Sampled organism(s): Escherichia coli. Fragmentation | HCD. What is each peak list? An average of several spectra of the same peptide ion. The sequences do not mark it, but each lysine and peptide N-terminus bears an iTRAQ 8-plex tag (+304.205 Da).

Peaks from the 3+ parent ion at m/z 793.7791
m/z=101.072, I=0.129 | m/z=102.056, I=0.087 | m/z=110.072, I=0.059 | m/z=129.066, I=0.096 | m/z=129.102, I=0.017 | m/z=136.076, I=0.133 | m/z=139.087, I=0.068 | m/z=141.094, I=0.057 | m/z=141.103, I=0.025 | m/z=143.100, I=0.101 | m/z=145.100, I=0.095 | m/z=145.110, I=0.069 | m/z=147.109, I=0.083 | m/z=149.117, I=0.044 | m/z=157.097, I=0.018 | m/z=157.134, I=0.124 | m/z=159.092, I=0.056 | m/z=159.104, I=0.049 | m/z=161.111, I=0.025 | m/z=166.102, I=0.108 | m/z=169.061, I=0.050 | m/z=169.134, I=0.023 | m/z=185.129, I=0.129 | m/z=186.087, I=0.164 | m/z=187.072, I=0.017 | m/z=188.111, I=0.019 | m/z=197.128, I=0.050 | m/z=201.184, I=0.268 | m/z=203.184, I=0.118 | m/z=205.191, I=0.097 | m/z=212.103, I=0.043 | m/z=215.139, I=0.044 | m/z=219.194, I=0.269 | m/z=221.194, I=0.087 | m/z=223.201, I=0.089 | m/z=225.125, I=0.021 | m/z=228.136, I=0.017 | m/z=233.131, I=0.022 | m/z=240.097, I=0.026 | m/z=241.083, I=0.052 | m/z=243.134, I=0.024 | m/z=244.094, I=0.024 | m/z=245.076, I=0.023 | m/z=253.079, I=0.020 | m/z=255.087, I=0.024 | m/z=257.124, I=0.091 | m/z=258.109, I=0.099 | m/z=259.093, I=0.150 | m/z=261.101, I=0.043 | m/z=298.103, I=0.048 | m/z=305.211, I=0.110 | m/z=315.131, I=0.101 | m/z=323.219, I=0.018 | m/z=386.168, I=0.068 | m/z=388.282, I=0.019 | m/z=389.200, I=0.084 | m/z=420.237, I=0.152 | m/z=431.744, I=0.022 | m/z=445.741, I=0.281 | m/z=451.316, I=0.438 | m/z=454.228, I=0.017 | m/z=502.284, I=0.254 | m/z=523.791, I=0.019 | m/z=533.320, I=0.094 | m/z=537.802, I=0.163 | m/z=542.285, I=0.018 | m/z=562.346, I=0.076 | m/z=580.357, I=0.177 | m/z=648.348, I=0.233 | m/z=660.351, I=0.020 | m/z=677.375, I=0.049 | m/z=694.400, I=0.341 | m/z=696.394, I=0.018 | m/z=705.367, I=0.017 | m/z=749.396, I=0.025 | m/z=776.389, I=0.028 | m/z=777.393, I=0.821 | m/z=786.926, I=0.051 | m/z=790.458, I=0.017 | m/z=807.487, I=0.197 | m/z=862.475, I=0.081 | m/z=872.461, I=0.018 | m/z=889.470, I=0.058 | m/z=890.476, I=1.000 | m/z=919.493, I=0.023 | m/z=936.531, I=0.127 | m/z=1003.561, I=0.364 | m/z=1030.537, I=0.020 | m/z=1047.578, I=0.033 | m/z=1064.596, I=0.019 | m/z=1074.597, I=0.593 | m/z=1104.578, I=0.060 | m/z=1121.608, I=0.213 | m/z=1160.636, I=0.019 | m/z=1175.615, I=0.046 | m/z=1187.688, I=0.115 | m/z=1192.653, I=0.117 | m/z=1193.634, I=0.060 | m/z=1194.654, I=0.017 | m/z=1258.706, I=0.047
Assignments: 451.32 [y1], 580.36 [y2], 694.40 [y3], 807.49 [y4], 936.53 [y5], 1064.60 [y6], 1121.61 [y7], 1192.65 [y8], 420.24 [b1], 533.32 [b2], 648.35 [b3], 777.39 [b4], 890.48 [b5], 1003.56 [b6], 1074.60 [b7], 1187.69 [b8], 1258.71 [b9], 562.35 [y2-H2O], 677.38 [y3-NH3], 790.46 [y4-NH3], 919.49 [y5-NH3], 1047.58 [y6-NH3], 523.79 [y6-H2O^2+], 1104.58 [y7-NH3], 1175.62 [y8-NH3], 872.46 [b5-H2O], 749.40 [a4], 862.48 [a5], 129.07 [int(AG)], 157.13 [int(IA-CO)], 185.13 [int(IA)], 186.09 [int(GQ)], 215.14 [int(EI-CO)], 225.13 [int(EI-H2O)], 228.14 [int(LN)], 240.10 [int(QE-H2O)], 243.13 [int(EI)], 244.09 [int(NE)], 245.08 [int(DE)], 257.12 [int(AGQ)], 258.11 [int(QE)], 315.13 [int(GQE)], 386.17 [int(AGQE)], 101.07 [Imm-Q], 102.06 [Imm-E], 305.21 [tag ion]
Peptide: DLDEIIAIAGQELNEK, 99%
Modifications: only the fixed ones
Formula: C90[13C]14H175N25[15N]2O35
Calculated mass: 2378.3154 Da
Matched intensity: 65%
Order not fixed by the main ion series: none